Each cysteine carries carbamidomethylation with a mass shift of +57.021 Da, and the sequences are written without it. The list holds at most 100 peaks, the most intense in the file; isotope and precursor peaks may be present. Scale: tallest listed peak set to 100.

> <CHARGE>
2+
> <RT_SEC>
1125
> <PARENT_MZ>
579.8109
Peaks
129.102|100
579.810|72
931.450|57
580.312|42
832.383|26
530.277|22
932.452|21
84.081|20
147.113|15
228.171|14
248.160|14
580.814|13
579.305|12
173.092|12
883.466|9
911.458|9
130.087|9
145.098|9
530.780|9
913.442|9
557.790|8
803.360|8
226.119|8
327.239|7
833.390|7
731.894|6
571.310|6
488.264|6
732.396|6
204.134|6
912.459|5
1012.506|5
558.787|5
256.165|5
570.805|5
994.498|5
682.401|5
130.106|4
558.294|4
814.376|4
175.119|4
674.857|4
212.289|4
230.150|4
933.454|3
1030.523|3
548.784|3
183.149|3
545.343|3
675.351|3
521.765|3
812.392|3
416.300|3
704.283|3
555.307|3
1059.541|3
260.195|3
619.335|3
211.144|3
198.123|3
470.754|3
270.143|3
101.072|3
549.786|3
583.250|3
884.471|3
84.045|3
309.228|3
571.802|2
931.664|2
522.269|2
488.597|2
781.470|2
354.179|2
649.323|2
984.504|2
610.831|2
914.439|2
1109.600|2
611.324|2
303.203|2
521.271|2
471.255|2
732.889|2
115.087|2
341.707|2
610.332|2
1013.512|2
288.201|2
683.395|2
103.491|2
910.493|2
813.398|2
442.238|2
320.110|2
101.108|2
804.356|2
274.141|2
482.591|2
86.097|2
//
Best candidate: VKVGNEYVTK with a sodium ion in place of a proton (+21.982 Da) (unlocalised)
Posterior probability: 90%
Fragment assignments: 147.113 = y1, 248.160 = y2, 832.383 = y7, 931.450 = y8, 1059.541 = y9, 530.277 = y9²⁺, 228.171 = b2, 327.239 = b3, 649.323 = b6, 812.392 = b7, 911.458 = b8, 1012.506 = b9, 129.102 = y1-H2O, 130.087 = y1-NH3, 230.150 = y2-H2O, 814.376 = y7-H2O, 913.442 = y8-H2O, 521.271 = y9-H2O²⁺, 521.765 = y9-NH3²⁺, 211.144 = b2-NH3, 309.228 = b3-H2O, 994.498 = b9-H2O, 883.466 = a8, 570.805 = p-H2O²⁺, 579.810 = p²⁺, 84.081 = Imm-K-NH3, 101.108 = Imm-K, 130.106 = y1-H2O+i, 522.269 = y9-NH3²⁺+i, 530.780 = y9²⁺+i, 571.310 = p-H2O²⁺+i, 580.312 = p²⁺+i, 580.814 = p²⁺+2i, 813.398 = b7+i, 833.390 = y7+i, 884.471 = a8+i, 912.459 = b8+i, 914.439 = y8-H2O+i, 932.452 = y8+i, 933.454 = y8+2i, 1013.512 = b9+i

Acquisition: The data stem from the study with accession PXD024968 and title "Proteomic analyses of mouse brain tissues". Taxon: Mus musculus. The peptides result from digestion with trypsin. Instrument: Q Exactive HF; fragmentation: HCD.